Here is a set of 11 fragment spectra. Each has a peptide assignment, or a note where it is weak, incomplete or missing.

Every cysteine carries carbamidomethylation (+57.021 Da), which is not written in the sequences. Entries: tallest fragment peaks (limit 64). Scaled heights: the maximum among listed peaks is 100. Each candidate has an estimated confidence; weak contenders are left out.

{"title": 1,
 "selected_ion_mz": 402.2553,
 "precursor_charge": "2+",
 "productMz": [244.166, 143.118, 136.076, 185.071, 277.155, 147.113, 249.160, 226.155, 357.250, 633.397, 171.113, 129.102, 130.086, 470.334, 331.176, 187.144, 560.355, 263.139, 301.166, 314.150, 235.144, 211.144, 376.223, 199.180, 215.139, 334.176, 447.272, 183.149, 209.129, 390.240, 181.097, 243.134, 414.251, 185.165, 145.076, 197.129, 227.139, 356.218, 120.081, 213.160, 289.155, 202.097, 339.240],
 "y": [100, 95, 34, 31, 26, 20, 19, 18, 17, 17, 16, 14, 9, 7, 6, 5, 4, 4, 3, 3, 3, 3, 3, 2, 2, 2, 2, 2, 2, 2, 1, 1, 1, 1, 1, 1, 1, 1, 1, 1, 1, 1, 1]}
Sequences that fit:
- AVYLLPK, probability 85%
Order not shown by the fragments: A1-V2
Marked peaks: 244.17 -> y2, 143.12 -> a2, 136.08 -> Imm-Y, 277.16 -> internal YL, 147.11 -> y1, 249.16 -> internal YL-CO, 226.16 -> y2-H2O, 357.25 -> y3, 633.40 -> y5, 171.11 -> b2, 129.10 -> y1-H2O, 130.09 -> y1-NH3, 470.33 -> y4, 263.14 -> internal VY, 235.14 -> internal VY-CO, 211.14 -> internal LP, 376.22 -> internal VYL, 334.18 -> b3, 183.15 -> internal LP-CO, 390.24 -> internal YLL, 227.14 -> y2-NH3, 339.24 -> y3-H2O

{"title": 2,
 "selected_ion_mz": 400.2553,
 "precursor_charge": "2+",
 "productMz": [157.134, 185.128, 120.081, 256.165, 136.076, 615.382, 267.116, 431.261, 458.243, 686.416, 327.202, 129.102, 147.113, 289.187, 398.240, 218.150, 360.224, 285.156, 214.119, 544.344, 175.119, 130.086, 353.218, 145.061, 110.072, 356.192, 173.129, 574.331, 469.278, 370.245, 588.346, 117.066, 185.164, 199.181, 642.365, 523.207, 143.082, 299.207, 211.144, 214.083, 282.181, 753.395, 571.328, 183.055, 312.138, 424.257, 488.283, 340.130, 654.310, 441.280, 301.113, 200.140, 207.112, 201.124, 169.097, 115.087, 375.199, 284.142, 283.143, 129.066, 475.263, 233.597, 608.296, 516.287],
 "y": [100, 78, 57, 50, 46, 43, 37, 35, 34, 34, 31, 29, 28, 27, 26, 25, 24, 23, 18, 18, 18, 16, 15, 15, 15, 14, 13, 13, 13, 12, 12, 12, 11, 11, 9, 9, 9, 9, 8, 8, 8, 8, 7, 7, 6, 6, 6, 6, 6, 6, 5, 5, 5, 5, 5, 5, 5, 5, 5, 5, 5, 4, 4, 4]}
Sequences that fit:
- LAALAAAAK, probability 99%
Order not shown by the fragments: none
Marked peaks: 157.13 -> a2, 185.13 -> b2, 256.17 -> b3, 615.38 -> y7, 431.26 -> y5, 686.42 -> y8, 327.20 -> internal AALA, 129.10 -> y1-H2O, 147.11 -> y1, 289.19 -> y3, 218.15 -> y2, 360.22 -> y4, 285.16 -> internal AAAA, 214.12 -> internal AAA, 544.34 -> y6, 130.09 -> y1-NH3, 143.08 -> internal AA, 200.14 -> y2-H2O, 201.12 -> y2-NH3, 115.09 -> internal AA-CO

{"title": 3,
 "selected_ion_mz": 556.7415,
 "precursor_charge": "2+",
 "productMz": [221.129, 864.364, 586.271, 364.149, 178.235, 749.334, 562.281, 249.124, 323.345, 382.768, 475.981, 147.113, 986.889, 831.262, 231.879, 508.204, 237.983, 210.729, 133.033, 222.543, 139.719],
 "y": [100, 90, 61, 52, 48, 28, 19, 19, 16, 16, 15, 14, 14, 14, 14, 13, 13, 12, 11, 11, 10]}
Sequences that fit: not identified

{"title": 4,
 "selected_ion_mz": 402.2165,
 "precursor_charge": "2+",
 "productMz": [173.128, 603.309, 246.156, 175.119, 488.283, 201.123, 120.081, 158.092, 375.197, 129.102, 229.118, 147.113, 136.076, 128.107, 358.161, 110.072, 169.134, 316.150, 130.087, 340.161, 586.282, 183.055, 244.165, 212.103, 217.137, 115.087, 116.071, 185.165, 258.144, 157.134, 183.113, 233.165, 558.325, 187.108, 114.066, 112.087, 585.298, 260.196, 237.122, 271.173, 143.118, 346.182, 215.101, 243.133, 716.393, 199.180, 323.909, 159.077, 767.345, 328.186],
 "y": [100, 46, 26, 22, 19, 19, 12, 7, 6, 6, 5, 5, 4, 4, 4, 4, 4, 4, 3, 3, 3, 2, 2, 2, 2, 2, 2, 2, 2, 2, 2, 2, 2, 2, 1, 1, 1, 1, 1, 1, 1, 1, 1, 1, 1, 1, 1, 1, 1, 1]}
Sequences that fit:
- SLDLEAR, probability 90%
Order not shown by the fragments: none
Marked peaks: 173.13 -> a2, 603.31 -> y5, 246.16 -> y2, 175.12 -> y1, 488.28 -> y4, 201.12 -> b2, 158.09 -> y1-NH3, 375.20 -> y3, 229.12 -> internal LD, 358.16 -> internal DLE, 316.15 -> b3, 586.28 -> y5-NH3, 183.11 -> b2-H2O, 112.09 -> Imm-R-NH3, 585.30 -> y5-H2O, 243.13 -> internal LE, 716.39 -> y6

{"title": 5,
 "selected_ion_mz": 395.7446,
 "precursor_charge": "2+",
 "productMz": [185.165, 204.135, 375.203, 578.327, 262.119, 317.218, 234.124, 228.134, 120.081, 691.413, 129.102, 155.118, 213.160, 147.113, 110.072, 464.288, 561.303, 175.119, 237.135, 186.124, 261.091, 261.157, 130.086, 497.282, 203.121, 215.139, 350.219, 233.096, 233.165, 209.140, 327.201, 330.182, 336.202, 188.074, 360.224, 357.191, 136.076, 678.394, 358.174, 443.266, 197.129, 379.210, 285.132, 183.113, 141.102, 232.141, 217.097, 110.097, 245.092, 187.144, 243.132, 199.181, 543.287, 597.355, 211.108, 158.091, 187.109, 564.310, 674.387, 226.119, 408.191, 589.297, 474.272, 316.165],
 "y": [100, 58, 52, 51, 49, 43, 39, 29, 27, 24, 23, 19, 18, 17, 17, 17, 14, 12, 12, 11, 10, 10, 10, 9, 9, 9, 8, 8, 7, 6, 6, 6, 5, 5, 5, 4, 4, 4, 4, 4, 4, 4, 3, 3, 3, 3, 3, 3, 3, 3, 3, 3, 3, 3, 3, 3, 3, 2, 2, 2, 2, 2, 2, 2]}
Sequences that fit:
- VLNFIGK, probability 95%
Order not shown by the fragments: none
Marked peaks: 185.17 -> a2, 204.14 -> y2, 375.20 -> internal LNF, 578.33 -> y5, 262.12 -> internal NF, 317.22 -> y3, 234.12 -> internal NF-CO, 228.13 -> internal LN, 120.08 -> Imm-F, 691.41 -> y6, 129.10 -> y1-H2O, 213.16 -> b2, 147.11 -> y1, 464.29 -> y4, 561.30 -> y5-NH3, 186.12 -> y2-H2O, 130.09 -> y1-NH3, 327.20 -> b3, 187.11 -> y2-NH3, 674.39 -> y6-NH3, 474.27 -> b4

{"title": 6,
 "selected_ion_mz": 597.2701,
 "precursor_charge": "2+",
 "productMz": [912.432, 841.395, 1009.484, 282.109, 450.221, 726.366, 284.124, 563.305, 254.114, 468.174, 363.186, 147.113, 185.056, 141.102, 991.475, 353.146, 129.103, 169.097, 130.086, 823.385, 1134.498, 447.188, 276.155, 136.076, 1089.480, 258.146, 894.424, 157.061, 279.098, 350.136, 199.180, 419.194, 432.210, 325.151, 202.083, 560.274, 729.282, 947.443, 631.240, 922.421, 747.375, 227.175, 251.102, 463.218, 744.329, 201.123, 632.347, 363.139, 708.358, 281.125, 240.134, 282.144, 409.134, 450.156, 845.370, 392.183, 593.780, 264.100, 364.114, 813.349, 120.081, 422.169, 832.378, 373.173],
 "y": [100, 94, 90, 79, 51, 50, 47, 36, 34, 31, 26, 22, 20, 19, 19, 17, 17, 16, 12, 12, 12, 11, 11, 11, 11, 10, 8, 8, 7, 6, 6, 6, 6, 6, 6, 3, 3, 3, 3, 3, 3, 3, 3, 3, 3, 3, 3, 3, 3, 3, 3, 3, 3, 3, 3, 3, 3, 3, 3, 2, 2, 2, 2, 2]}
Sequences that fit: unidentified

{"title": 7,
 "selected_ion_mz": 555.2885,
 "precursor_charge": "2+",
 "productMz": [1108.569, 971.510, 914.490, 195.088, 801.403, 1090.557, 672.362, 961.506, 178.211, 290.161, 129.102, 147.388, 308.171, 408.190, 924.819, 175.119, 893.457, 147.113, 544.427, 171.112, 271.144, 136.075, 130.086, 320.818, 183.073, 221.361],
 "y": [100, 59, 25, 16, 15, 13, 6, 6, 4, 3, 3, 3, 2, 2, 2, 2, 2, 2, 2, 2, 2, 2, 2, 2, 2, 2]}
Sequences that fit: not identified

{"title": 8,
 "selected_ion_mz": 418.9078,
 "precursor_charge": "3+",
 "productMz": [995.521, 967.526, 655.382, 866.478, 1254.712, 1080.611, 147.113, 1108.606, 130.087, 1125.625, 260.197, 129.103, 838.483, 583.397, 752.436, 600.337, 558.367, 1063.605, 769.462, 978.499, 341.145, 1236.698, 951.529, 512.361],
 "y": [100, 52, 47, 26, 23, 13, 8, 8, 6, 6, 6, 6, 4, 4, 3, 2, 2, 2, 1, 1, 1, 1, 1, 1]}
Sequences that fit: unassigned

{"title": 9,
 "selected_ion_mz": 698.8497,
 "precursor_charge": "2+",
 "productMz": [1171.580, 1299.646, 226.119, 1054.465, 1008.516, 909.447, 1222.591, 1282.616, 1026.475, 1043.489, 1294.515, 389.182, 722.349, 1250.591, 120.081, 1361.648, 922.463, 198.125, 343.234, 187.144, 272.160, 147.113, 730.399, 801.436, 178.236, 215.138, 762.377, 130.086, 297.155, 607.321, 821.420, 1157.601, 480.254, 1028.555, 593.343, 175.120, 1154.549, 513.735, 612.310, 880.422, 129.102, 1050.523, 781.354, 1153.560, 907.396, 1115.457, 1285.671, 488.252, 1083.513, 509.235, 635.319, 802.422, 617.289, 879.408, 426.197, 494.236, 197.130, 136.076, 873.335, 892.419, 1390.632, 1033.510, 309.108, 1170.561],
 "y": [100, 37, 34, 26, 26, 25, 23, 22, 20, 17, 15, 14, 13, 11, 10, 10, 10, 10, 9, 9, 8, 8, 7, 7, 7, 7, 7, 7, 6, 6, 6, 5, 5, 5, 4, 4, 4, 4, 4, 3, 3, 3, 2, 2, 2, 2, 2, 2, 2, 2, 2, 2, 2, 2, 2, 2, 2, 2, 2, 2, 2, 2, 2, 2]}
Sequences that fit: no peptide assigned

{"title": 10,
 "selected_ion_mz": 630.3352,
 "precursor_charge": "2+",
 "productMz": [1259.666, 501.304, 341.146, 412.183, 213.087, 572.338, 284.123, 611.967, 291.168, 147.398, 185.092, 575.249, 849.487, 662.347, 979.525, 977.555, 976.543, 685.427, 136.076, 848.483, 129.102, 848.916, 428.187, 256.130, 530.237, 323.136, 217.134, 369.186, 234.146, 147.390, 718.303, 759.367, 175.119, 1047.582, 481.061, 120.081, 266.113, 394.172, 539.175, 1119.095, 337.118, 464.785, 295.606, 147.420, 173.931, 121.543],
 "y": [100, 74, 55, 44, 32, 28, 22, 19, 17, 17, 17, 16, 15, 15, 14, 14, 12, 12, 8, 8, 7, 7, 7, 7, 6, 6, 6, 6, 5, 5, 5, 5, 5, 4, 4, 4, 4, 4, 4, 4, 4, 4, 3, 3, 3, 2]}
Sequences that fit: not identified

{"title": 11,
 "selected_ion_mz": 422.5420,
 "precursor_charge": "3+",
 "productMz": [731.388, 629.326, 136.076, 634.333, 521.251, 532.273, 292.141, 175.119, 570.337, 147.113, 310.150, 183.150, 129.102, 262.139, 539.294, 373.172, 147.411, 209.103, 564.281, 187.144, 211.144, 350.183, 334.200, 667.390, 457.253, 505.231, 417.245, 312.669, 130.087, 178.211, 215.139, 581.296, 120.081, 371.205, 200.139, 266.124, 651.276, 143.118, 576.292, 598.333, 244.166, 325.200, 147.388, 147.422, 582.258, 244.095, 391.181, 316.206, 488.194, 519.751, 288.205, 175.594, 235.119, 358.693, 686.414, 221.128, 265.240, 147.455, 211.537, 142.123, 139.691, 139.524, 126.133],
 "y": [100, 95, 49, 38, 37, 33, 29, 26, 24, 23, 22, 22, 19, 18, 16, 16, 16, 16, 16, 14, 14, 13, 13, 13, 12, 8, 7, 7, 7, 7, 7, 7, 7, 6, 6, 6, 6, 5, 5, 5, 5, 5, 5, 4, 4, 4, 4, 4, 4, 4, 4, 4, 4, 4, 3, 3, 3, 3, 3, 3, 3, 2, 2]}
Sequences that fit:
- NLRVDYNEDK, probability 98%
From protein: Sortilin-related receptor (LOC113495973, A0A7E5VR08)
Order not shown by the fragments: R3-D5
Marked peaks: 136.08 -> Imm-Y, 570.34 -> a5, 147.11 -> y1, 129.10 -> y1-H2O, 262.14 -> y2, 373.17 -> y3-H2O, 505.23 -> y4, 130.09 -> y1-NH3, 581.30 -> b5-NH3, 200.14 -> a2, 576.29 -> y9 2+, 598.33 -> b5, 391.18 -> y3, 488.19 -> y4-NH3, 519.75 -> y8 2+

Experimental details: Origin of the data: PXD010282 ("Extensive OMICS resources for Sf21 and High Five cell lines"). The study's record names Spodoptera frugiperda and Trichoplusia ni. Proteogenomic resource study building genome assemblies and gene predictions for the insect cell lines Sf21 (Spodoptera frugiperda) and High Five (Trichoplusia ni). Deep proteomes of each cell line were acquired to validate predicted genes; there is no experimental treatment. Digest: trypsin. Processing: isotope clusters collapsed and converted to charge 1; other peaks left as measured.